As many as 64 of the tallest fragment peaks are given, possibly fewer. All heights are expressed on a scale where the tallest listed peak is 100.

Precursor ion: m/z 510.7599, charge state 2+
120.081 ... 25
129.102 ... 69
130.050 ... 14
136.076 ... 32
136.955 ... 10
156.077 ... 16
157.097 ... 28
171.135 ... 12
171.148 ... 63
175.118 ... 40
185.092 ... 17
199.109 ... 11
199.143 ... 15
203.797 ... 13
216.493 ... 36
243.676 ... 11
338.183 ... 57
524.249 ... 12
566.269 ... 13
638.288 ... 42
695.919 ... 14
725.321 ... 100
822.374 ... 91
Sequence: VVPSNGEYR [0.99]
Modifications: none
Calculated monoisotopic mass: 1019.5036 Da
Precursor mass error: +1.6 ppm
Matched intensity: 67%
Backbone bonds with an ion: 6 of 8
Precursor neutral mass: 1019.505 Da
Residues the ladder does not order: G6-E7
What each peak is: 725.321: y6 | 822.374: y7 | 171.148: a2 | 338.183: y2 | 638.288: y5 | 175.118: y1 | 136.076: imm. Y | 157.097: internal-PS-CO | 185.092: internal-PS | 199.143: b2 | 524.249: y4

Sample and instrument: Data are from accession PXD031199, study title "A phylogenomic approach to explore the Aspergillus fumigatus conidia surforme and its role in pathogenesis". Recorded for this sample: material: conidial surface peptides (trypsin shaving); medium: potato dextrose agar. Digestion protease: trypsin. Instrument used: Q Exactive HF.